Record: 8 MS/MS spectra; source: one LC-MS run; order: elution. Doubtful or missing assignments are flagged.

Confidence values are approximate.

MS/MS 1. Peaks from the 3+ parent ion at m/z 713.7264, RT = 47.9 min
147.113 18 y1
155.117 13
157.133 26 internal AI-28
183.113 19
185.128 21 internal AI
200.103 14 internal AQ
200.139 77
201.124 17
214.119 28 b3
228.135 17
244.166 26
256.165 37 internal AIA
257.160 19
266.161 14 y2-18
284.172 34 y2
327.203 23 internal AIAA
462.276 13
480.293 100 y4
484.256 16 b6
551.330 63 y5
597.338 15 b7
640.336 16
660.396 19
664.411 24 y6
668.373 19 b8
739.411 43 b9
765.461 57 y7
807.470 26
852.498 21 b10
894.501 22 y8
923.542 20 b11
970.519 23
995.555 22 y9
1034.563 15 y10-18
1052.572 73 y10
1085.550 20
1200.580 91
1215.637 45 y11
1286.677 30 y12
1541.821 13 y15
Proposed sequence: VGGAQAIAALAYGTETIAPVHK with an M+1 precursor, probability 0.99

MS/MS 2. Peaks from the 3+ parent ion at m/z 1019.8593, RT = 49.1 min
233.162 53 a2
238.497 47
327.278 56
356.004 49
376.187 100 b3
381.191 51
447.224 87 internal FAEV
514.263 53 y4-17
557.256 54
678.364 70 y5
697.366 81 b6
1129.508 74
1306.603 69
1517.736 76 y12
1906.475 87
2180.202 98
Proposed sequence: FLDIAHFAEVKPAVNQMETHVFQQQK with an M+2 precursor, probability 0.60

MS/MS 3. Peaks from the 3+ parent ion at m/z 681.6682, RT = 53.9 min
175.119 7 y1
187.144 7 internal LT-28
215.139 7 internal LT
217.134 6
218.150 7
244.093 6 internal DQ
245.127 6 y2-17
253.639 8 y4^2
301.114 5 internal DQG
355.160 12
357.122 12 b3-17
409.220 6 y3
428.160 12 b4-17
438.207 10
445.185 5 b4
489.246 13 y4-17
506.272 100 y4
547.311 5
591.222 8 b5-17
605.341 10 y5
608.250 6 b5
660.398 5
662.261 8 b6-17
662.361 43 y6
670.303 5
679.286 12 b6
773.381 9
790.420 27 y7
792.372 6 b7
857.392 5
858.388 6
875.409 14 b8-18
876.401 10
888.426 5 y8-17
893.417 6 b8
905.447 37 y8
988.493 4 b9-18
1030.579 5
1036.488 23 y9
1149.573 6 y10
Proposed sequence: QMNAYALTLMDQGVPFSR with an M+1 precursor, probability 0.99

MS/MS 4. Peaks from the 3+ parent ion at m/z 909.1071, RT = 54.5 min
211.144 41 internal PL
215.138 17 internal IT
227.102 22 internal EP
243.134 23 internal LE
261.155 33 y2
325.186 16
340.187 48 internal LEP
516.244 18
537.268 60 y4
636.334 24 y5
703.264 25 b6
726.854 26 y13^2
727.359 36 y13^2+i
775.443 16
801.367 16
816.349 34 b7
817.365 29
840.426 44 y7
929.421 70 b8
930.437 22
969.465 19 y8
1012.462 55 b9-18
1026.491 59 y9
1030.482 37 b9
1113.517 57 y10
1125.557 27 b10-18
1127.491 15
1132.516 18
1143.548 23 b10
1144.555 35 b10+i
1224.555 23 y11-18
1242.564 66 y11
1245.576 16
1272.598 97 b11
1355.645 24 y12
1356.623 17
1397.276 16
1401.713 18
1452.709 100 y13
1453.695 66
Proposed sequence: GQYGHC[Carbamidomethyl]LITLEPLESGEGFVFENK with an M+1 precursor, probability 0.99

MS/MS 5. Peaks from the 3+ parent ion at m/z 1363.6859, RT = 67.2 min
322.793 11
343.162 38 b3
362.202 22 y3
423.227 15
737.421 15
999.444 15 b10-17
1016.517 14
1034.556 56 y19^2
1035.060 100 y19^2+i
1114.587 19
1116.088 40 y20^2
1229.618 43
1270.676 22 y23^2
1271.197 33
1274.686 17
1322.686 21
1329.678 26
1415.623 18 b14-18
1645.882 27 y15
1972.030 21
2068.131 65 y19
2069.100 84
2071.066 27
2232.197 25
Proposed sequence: LNDVSTGDTLC[Carbamidomethyl]DAANPIVYPPIDFPKPVISMAIEATNK with an M+2 precursor, probability 0.45; alternatively LNDVSTGDTLC[Carbamidomethyl]DAAN[Deamidated]PIVYPPIDFPKPVISMAIEATNK with an M+1 precursor, probability 0.10
A deamidated peptide is hard to tell from a heavier isotope of the unmodified one.

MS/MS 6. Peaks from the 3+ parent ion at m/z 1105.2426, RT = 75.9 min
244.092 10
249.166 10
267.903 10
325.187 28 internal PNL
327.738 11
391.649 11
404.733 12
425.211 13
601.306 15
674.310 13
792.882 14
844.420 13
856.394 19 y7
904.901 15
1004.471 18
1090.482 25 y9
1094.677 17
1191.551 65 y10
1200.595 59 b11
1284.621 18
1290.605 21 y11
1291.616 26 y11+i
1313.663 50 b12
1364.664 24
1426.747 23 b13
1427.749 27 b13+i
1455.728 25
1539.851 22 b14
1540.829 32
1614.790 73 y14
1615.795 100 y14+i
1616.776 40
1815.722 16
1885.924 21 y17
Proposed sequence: IFLTHGSDITDIIISAPNLVTSFDFNAAYR with an M+2 precursor, probability 0.90

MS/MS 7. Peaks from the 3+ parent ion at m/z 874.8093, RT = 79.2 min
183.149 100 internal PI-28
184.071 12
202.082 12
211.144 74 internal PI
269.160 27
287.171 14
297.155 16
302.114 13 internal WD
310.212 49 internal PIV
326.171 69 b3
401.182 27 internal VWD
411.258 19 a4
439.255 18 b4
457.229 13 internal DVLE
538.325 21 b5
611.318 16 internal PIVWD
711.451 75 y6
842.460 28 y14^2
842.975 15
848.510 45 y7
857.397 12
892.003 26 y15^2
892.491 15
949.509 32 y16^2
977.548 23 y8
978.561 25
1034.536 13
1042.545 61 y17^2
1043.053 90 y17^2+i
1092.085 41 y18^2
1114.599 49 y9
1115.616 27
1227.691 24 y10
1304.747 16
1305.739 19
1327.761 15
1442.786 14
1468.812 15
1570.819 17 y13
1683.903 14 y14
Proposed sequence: LDPIVWDVLEDVIHEHPVLLNR with an M+1 precursor, probability 0.95

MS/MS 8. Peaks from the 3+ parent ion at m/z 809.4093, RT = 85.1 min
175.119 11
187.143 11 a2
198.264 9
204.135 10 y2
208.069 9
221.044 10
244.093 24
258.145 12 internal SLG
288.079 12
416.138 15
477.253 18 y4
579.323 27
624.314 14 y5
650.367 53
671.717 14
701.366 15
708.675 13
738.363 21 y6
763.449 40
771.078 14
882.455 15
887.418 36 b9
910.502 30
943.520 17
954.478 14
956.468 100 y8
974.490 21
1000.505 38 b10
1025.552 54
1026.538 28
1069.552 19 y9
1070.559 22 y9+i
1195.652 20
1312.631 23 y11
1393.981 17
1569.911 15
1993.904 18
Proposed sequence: ITGQSLGDDIIDQIFANFC[Carbamidomethyl]LGK with an M+1 precursor, probability 0.90

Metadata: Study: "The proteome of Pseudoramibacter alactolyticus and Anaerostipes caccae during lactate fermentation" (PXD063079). Organisms in this study: Anaerostipes caccae and Pseudoramibacter alactolyticus. Experimental condition: material: cells; time: mid-exponential phase. Proteins were subjected to digestion with trypsin. Recorded with HCD fragmentation (instrument: Q Exactive).